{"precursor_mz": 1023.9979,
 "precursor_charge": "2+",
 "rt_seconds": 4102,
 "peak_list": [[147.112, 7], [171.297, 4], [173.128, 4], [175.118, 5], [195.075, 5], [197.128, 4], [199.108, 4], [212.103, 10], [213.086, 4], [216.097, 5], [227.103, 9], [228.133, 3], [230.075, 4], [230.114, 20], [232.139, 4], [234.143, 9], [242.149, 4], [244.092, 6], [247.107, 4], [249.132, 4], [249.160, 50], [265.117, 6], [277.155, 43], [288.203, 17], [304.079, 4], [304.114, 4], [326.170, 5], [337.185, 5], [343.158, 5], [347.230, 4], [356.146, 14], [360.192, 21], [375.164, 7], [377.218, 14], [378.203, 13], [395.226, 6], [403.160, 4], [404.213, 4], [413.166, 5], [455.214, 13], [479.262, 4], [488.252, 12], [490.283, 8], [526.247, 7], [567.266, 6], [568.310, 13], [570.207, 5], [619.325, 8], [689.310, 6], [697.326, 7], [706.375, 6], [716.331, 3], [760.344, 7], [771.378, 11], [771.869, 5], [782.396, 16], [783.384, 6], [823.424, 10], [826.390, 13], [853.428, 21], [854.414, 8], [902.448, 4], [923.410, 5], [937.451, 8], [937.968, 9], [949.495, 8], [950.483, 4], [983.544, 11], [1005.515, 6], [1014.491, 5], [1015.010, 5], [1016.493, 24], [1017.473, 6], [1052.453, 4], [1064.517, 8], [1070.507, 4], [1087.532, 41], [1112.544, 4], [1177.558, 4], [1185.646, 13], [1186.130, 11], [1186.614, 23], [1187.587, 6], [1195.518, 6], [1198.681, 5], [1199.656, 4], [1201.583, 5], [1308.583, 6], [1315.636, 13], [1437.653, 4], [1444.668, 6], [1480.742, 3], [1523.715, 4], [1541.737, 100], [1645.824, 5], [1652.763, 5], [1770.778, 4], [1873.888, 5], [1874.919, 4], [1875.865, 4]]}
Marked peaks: 147.11 (y1), 199.11 (int(PE-28)), 212.10 (int(TQ-18)), 227.10 (int(PE)), 230.11 (int(TQ)), 234.14 (y2), 247.11 (int(YT-18)), 249.16 (a2), 265.12 (int(YT)), 277.16 (b2), 347.23 (y3), 356.15 (int(PEE)), 360.19 (b3-18), 378.20 (b3), 455.21 (int(PEEV)), 488.25 (b4-18), 490.28 (y4), 526.25 (int(PEEVA)), 619.33 (y5), 689.31 (int(PEEVAY)), 771.38 (y13^2+), 782.40 (y6), 826.39 (y14-18^2+), 853.43 (y7), 1014.49 (b9-17), 1015.01 (prec-18^2+), 1016.49 (y8), 1070.51 (y9-17), 1087.53 (y9), 1177.56 (b10-17), 1186.61 (y10), 1315.64 (y11), 1444.67 (y12), 1523.72 (y13-18), 1541.74 (y13), 1652.76 (y14-17)
Proposed peptides:
1. LYTQPEEVAYAYEE[+14.0157]LSK - 85%
Elemental formula: C94H139N19O32 | Explained intensity: 60% | Backbone bonds with an ion: 15 of 16 | Precursor neutral mass: 2045.981 Da | Residues whose order the peaks leave open: L1-Y2

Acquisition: Species: Maribacter sp. MAR_2009_72. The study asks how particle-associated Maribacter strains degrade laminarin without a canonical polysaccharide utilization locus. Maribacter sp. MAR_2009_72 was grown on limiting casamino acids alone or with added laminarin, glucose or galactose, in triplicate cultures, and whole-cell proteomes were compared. Recorded for this sample: strain: MAR_2009_72 (DSM 29384); material: cells; medium: HaHa_100V with 0.3 g/L casamino acids; treatment: galactose; dose: 2 g/L; time: harvest at OD600 0.25. Protein cleavage by trypsin. Spectra from Q Exactive HF, fragmentation method HCD.